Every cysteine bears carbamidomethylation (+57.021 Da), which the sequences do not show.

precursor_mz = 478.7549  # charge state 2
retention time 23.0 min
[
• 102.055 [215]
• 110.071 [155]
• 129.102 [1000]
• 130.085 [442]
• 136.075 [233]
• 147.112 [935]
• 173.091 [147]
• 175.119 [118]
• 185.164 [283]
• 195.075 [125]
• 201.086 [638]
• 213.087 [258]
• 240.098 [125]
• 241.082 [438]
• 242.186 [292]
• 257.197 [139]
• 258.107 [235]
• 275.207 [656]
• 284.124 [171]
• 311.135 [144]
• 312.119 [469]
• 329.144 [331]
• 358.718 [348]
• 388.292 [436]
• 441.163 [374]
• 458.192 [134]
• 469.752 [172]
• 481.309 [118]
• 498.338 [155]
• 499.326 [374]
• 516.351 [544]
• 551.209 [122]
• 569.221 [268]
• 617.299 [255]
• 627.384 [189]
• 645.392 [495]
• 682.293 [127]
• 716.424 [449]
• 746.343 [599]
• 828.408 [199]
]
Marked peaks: 147.112 is y1, 275.207 is y2, 388.292 is y3, 516.351 is y4, 645.392 is y5, 716.424 is y6, 358.718 is y6 2+, 241.082 is b2, 312.119 is b3, 441.163 is b4, 569.221 is b5, 682.293 is b6, 129.102 is y1-H2O, 130.085 is y1-NH3, 257.197 is y2-H2O, 498.338 is y4-H2O, 499.326 is y4-NH3, 627.384 is y5-H2O, 551.209 is b5-H2O, 213.087 is a2, 284.124 is a3, 469.752 is precursor-H2O 2+, 173.091 is int. EA-CO, 201.086 is int. EA, 240.098 is int. EQ-H2O, 242.186 is int. LK, 258.107 is int. EQ, 311.135 is int. AEQ-H2O, 329.144 is int. AEQ, 102.055 is Imm-E
Potential peptides: {"[Gln->pyro-Glu]-QEAEQLKK": "near certain"}
Modifications: cyclisation to pyroglutamate on the N-terminus; Chemical formula: C41H69N11O15; Intensity explained: 83%; Bonds covered: 6 of 7; Protein match: Guanine nucleotide-binding protein G(I)/G(S)/G(T) subunit beta-3 (GNB3, P16520); Species: Homo sapiens; Measured neutral mass: 955.495 Da; Order not shown by the fragments: Q1-E2

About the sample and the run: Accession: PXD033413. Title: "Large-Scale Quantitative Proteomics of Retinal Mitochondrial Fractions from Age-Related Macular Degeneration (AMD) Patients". Origin (species): Homo sapiens. The sample: material: retinal pigment epithelium, organelle-enriched fraction; clinical group: early AMD (Minnesota Grading System stage 2). Protease for the digest: trypsin. Instrument for these spectra: Orbitrap Fusion Lumos.